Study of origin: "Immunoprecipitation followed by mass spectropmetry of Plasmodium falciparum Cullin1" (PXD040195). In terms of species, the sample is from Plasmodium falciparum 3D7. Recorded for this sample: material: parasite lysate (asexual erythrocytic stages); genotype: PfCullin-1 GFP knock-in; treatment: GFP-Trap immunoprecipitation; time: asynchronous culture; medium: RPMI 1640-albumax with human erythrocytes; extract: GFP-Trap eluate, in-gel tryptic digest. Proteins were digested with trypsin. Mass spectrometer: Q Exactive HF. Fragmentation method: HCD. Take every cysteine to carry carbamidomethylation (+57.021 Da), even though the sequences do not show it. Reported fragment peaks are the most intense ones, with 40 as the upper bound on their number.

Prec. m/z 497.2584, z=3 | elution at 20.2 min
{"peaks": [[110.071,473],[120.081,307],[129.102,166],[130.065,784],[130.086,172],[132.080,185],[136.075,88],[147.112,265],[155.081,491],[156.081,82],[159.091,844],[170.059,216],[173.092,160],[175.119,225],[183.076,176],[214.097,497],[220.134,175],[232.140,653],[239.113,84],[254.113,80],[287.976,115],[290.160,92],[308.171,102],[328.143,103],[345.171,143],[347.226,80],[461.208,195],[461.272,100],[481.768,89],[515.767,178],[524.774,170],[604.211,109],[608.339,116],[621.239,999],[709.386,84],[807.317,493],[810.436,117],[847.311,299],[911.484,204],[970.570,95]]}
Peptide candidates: {"EAAGIHTTTFNSIK": "99%"}
Chemical formula: C65H104N18O22; Precursor error: -2.6 ppm; Protein: Actin-1 (ACT1, Q8I4X0); Taxon: Plasmodium falciparum; Neutral mass: 1488.753 Da
Annotation: 110.071 imm. H, 120.081 imm. F, 129.102 y1-H2O, 130.086 y1-NH3, 147.112 y1, 173.092 a2, 183.076 b2-H2O, 254.113 b3-H2O, 308.171 internal-GIH, 347.226 y3, 461.272 y4, 515.767 y9-H2O++, 524.774 y9++, 608.339 y5, 709.386 y6, 810.436 y7, 911.484 y8